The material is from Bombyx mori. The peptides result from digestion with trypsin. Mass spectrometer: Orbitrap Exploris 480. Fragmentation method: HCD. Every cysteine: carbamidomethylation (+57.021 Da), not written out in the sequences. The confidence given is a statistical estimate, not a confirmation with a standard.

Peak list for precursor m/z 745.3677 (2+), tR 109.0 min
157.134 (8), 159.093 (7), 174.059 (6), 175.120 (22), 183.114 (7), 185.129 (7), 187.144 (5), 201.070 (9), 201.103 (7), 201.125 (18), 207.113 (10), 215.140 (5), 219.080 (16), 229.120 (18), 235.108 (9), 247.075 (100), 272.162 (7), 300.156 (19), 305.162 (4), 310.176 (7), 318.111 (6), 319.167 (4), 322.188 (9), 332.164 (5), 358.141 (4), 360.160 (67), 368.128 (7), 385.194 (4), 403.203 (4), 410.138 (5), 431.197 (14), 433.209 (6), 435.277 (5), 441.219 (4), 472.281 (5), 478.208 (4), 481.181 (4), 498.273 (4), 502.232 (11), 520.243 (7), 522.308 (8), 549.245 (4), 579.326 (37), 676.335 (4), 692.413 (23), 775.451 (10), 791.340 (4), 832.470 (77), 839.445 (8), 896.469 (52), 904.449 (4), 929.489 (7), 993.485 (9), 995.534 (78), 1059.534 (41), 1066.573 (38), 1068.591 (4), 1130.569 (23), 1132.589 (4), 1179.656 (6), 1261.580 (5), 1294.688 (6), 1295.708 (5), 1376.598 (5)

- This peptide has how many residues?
  13 residues in total.

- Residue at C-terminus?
  R, that is, arginine.

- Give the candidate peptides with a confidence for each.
  MDLAYGM[+15.9949]LGSLFR
Reliability: good, 90%
Other possibilities: none

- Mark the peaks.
  157.134 [internal LA-28], 175.120 [y1], 183.114 [internal SL-18], 185.129 [internal LA], 201.125 [internal SL], 207.113 [internal AY-28], 219.080 [a2], 229.120 [internal DL], 235.108 [internal AY], 247.075 [b2], 300.156 [internal DLA], 305.162 [y2-17], 322.188 [y2], 332.164 [a3], 360.160 [b3], 368.128 [internal YGM[+15.9949]], 403.203 [a4], 431.197 [b4], 435.277 [y3], 522.308 [y4], 579.326 [y5], 692.413 [y6], 775.451 [y7-64], 832.470 [y8-64], 839.445 [y7], 896.469 [y8], 995.534 [y9-64], 1059.534 [y9], 1066.573 [y10-64], 1130.569 [y10], 1179.656 [y11-64], 1294.688 [y12-64]

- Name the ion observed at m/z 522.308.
  The m/z 522.308 peak is y4, meaning the last 4 residues (SLFR), charge 1+.

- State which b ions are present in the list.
  b2, b3 and b4.